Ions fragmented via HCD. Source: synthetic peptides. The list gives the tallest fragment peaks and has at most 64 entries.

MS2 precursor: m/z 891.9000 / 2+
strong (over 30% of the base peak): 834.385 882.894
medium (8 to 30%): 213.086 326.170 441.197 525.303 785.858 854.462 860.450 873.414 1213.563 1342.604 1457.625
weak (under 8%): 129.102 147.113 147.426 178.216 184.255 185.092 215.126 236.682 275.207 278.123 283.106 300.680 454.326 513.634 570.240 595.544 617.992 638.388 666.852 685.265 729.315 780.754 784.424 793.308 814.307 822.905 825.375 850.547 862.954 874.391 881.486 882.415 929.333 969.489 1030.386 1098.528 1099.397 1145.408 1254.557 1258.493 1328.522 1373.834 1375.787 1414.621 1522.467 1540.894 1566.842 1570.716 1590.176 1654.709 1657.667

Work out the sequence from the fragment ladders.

The 2+ precursor ion, m/z 891.9000, has neutral mass 1781.785 Da.

y series read C-terminus first; origin at water plus a proton (19.018):
y1 147.113: +128.095 = K
y2 275.207: +128.094 = K
y4 525.303: +250.096 = a gap that fits S + Y (order open)
y5 638.388: +113.085 = L/I
y7 854.462: +216.074 = a gap that fits D + T, or E + S (order open)
y8 969.489: +115.027 = D
y9 1098.528: +129.039 = E
y10 1213.563: +115.035 = D
y11 1342.604: +129.041 = E
y12 1457.625: +115.021 = D
y13 1570.716: +113.091 = L/I
The gap from the last y ion to the whole peptide (MH+) is 212.08, which corresponds to a gap that fits D + P (order open)

b series, read from the N-terminus, starting from a proton (1.007):
b2 213.086: +212.079 = a gap that fits D + P (order open)
b3 326.170: +113.084 = L/I
b4 441.197: +115.027 = D
b5 570.240: +129.043 = E
b6 685.265: +115.025 = D
b7 814.307: +129.042 = E
b8 929.333: +115.026 = D
b9 1030.386: +101.053 = T
b10 1145.408: +115.022 = D
b11 1258.493: +113.085 = L/I

These singly charged ions give only part of the sequence: [212.079 Da]LDEDEDTDL[250.096 Da]KK. Each L may be isoleucine.

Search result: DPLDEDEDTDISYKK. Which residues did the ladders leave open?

DP weighs 212.080, for the gap of 212.079.
SY weighs 250.095, for the gap of 250.096.
The whole peptide comes to 1781.784 Da, against 1781.785 measured.

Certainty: 0.99
Peak annotations:
mz,ion
129.102,y1-H2O
147.113,y1
185.092,a2
213.086,b2
275.207,y2
326.170,b3
441.197,b4
525.303,y4
570.240,b5
638.388,y5
685.265,b6
729.315,y12++
785.858,y13++
814.307,b7
825.375,y14-H2O++
834.385,y14++
854.462,y7
882.894,precursor-H2O++
929.333,b8
969.489,y8
1030.386,b9
1098.528,y9
1145.408,b10
1213.563,y10
1258.493,b11
1342.604,y11
1457.625,y12
1570.716,y13